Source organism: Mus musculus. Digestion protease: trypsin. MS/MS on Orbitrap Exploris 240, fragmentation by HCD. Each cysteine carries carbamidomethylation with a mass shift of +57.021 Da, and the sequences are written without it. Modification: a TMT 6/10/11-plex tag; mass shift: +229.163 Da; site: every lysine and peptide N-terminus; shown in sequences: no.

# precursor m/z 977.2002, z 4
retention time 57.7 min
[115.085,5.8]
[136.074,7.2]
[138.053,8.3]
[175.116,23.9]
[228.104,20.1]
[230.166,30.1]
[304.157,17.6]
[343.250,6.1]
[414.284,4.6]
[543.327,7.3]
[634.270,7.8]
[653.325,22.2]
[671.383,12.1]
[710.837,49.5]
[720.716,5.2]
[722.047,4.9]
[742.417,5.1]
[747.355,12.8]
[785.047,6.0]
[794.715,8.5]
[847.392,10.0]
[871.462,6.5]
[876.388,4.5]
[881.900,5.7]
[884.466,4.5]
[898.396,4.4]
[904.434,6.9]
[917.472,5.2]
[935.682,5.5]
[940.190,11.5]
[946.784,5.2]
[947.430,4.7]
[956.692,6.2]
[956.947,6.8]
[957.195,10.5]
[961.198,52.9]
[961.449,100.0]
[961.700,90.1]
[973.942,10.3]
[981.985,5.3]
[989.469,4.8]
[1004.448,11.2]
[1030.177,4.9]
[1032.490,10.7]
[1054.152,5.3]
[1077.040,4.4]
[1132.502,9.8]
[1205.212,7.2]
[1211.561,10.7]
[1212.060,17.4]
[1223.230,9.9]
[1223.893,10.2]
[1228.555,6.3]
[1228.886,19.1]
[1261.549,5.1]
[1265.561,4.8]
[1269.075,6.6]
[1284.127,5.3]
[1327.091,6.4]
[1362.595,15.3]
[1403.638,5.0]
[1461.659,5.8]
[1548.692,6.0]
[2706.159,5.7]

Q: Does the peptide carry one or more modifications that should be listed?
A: Yes, the peptide bears oxidation on M15.

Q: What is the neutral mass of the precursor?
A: With 1.00728 as the proton mass, (m/z − 1.00728) × 4 = 3904.772 Da.

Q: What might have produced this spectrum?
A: LAEQAERYDDMAACM[Oxidation]KSVTEQGAELSNEER
Match confidence: 95%

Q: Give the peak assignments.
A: 136.07 = imm. Y; 175.12 = y1; 230.17 = intact tag; 304.16 = y2; 343.25 = b1; 414.28 = b2; 543.33 = b3; 634.27 = y5; 653.33 = b9^2; 671.38 = b4; 710.84 = b10^2; 742.42 = b5; 747.36 = y6; 847.39 = b13^2; 871.46 = b6; 876.39 = y7; 947.43 = y8; 961.20 = p-CH4SO^4; 961.45 = p-CH4SO^4+i; 961.70 = p-CH4SO^4+2i; 1004.45 = y9; 1132.50 = y10; 1261.55 = y11; 1362.60 = y12; 1403.64 = b10-NH3; 1461.66 = y13; 1548.69 = y14

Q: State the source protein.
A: 14-3-3 protein zeta/delta (Ywhaz, P63101), residues 12 to 41; the same sequence is also encoded elsewhere (other genes: 1).

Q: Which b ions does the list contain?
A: b1, b2, b3, b4, b5, b6, b9, b10 and b13.